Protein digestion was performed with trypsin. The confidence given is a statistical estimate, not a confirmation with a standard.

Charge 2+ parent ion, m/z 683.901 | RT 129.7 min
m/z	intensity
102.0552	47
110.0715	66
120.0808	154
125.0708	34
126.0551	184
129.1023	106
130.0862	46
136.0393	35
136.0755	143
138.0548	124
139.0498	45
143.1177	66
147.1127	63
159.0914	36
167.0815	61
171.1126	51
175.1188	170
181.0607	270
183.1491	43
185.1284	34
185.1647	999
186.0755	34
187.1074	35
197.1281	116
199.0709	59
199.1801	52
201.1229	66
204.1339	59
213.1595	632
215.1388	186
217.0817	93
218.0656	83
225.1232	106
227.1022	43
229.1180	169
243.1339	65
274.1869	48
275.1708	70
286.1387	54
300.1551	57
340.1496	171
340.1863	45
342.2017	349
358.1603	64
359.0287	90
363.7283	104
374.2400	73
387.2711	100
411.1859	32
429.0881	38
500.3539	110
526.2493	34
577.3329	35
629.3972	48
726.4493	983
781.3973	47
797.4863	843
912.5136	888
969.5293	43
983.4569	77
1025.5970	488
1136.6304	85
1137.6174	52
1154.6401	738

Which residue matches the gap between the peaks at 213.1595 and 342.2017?
Here the gap is 129.0422, a match for glutamate (E) with its residue mass of 129.0426.

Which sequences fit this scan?
- LVELDAPEIIVR, 99%

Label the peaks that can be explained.
E immonium = 102.0552, y1 = 175.1188, a2 = 185.1647, int(VE-CO) = 201.1229, b2 = 213.1595, int(EL-CO) = 215.1388, int(EL-H2O) = 225.1232, int(PE) = 227.1022, int(VE) = 229.1180, int(EL) = 243.1339, y2 = 274.1869, int(LDA) = 300.1551, int(ELD-H2O) = 340.1496, int(PEI) = 340.1863, b3 = 342.2017, int(ELD) = 358.1603, y6^2 = 363.7283, y3 = 387.2711, y4 = 500.3539, y5 = 629.3972, y6 = 726.4493, y7 = 797.4863, y8 = 912.5136, y9 = 1025.5970, y10-H2O = 1136.6304, y10-NH3 = 1137.6174, y10 = 1154.6401

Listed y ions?
y1, y2, y3, y4, y5, y6, y7, y8, y9 and y10.

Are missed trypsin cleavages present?
Missed sites: 0.

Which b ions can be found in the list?
b2 and b3.